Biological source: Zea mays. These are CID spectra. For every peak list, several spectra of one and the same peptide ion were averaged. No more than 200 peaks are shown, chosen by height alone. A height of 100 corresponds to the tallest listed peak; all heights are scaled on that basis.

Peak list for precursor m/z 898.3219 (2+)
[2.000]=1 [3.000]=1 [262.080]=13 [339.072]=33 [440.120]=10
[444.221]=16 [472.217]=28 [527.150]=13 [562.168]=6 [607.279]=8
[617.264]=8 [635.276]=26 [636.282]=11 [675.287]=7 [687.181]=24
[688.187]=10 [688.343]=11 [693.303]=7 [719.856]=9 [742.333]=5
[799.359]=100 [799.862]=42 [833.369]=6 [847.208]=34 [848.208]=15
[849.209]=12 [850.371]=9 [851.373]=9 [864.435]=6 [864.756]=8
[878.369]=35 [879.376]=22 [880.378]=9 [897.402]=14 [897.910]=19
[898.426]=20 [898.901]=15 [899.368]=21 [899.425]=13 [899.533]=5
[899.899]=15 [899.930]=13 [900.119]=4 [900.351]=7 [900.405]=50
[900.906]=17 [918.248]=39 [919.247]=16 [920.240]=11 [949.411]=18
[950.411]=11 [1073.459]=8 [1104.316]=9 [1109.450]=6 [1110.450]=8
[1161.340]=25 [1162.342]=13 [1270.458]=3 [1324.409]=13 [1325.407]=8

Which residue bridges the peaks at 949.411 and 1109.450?
The difference is 160.039, which corresponds to cysteine (C) with carbamidomethylation, residue mass 160.031.

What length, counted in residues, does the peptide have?
14 residues long.

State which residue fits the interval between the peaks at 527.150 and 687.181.
The separation is 160.031, consistent with cysteine (C) with carbamidomethylation at residue mass 160.031.

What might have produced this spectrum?
TC(+57.02)PIYGWAC(+57.02)C(+57.02)STC(+57.02)C(+57.02) - very strong

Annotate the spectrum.
262.080 b2, 339.072 y2, 440.120 y3, 444.221 a4, 472.217 b4, 527.150 y4, 607.279 a5, 617.264 b5-18, 635.276 b5, 636.282 b5 M+1, 687.181 y5, 688.187 y5 M+1, 688.343 internal PIYGWA, 847.208 y6, 848.208 y6 M+1, 849.209 y6 M+2, 850.371 a7, 851.373 a7 M+1, 878.369 b7, 879.376 b7 M+1, 880.378 b7 M+2, 918.248 y7, 919.247 y7 M+1, 920.240 y7 M+2, 949.411 b8, 950.411 b8 M+1, 1104.316 y8, 1109.450 b9, 1110.450 b9 M+1, 1161.340 y9, 1162.342 y9 M+1, 1324.409 y10, 1325.407 y10 M+1